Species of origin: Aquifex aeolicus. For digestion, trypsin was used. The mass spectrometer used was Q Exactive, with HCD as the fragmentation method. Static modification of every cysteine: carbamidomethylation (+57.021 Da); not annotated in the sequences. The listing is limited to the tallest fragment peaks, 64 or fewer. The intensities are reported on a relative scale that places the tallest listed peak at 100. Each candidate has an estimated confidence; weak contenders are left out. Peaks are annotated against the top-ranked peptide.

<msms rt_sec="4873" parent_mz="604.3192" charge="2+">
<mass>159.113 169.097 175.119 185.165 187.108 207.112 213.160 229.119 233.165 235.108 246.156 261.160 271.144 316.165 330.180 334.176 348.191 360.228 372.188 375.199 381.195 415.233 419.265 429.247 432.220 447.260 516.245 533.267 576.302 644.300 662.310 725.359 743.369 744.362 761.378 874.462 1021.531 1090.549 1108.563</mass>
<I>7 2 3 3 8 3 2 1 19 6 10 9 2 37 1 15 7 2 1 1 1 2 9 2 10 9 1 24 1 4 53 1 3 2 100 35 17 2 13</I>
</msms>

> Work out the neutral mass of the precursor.
From (m/z − 1.00728) × 2 we get 1206.624 Da.

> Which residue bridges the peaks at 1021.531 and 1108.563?
A difference of 87.032 is observed; it matches serine (S), residue mass 87.032.

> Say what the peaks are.
175.119 = y1 | 246.156 = y2 | 375.199 = y3 | 432.220 = y4 | 533.267 = y5 | 662.310 = y6 | 761.378 = y7 | 381.195 = y7++ | 874.462 = y8 | 1021.531 = y9 | 1108.563 = y10 | 187.108 = b2 | 334.176 = b3 | 447.260 = b4 | 516.245 = y5-NH3 | 644.300 = y6-H2O | 743.369 = y7-H2O | 372.188 = y7-H2O++ | 1090.549 = y10-H2O | 169.097 = b2-H2O | 316.165 = b3-H2O | 429.247 = b4-H2O | 159.113 = a2 | 419.265 = a4 | 185.165 = internal-IV-CO | 207.112 = internal-SF-CO | 213.160 = internal-IV | 229.119 = internal-VE | 233.165 = internal-FI-CO | 235.108 = internal-SF | 261.160 = internal-FI | 330.180 = internal-SFI-H2O | 348.191 = internal-SFI | 360.228 = internal-FIV

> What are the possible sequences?
VSFIVETGEAR (prob. 0.99)

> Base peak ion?
The ion observed at m/z 761.378 is y7. It represents the last 7 residues (VETGEAR), charge 1+.

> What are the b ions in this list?
b2, b3 and b4.

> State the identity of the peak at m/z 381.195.
m/z: 381.195 | Ion: y7++ | Description: the last 7 residues (VETGEAR), charge 2+

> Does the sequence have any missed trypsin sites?
Missed cleavages: none.